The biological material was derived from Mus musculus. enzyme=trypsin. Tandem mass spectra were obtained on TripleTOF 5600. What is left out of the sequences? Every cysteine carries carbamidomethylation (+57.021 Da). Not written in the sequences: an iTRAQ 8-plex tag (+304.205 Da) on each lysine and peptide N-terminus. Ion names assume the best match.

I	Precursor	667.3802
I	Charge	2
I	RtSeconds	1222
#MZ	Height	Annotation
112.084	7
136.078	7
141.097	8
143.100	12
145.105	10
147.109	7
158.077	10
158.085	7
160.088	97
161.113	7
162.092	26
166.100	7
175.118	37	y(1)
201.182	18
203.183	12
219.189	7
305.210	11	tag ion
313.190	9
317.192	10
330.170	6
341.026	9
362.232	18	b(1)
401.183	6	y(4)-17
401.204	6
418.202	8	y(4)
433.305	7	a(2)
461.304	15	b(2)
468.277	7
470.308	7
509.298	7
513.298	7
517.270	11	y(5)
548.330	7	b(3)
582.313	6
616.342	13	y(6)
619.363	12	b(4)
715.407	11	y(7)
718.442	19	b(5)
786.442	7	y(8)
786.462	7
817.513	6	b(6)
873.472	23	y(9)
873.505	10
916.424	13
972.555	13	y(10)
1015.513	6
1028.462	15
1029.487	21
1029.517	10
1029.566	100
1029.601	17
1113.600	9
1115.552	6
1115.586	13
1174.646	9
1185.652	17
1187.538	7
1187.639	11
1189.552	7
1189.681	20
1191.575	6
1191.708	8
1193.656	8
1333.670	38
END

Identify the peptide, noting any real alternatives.
GVSAVVVGADR (good, 90%)

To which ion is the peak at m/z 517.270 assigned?
Peak m/z 517.270 -> y(5): the last 5 residues (VGADR), charge 1+.

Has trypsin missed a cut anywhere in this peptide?
None were missed.

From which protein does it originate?
Methylthioribose-1-phosphate isomerase (Mri1, Q9CQT1), residues 239 to 249.

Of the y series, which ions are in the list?
y1, y4, y5, y6, y7, y8, y9 and y10.